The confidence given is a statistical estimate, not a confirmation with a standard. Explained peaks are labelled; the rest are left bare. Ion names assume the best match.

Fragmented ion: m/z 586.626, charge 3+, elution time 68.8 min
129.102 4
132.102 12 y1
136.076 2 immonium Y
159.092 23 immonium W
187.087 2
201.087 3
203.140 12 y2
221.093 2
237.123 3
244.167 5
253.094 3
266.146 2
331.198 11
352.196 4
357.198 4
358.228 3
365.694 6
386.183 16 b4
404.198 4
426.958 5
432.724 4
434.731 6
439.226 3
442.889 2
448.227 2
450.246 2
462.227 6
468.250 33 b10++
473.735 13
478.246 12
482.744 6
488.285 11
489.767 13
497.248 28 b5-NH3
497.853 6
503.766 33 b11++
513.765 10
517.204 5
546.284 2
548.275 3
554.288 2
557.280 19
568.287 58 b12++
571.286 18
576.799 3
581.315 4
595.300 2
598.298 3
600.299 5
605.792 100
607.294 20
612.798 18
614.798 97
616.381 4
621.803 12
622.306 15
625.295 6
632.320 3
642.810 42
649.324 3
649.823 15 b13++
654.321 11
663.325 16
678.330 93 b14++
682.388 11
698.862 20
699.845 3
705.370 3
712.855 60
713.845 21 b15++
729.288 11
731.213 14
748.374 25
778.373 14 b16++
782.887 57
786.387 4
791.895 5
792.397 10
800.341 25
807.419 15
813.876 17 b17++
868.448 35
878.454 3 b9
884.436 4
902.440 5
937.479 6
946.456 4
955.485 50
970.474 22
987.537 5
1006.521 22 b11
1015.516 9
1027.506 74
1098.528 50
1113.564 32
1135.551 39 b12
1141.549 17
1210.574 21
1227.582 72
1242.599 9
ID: AAWGKIGGHGAEYGAEAL
Assignment confidence: confident, 99%
PTMs: none | Calculated mass: 1756.8533 Da | Backbone bonds with an ion: 10 of 17 | Observed mass: 1756.856 Da | Termini: one end was not made by the enzyme | Order taken from the database: A1-G4, K5-H9

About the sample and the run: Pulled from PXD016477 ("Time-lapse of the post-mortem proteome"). Origin (species): Mus musculus. Conditions of this sample: strain: CBB6F1; material: mandible (dentary); genotype: wild type; treatment: post-mortem at 21 °C; time: 24 h post-mortem. Digestion enzyme: trypsin. Acquisition was done on Q Exactive.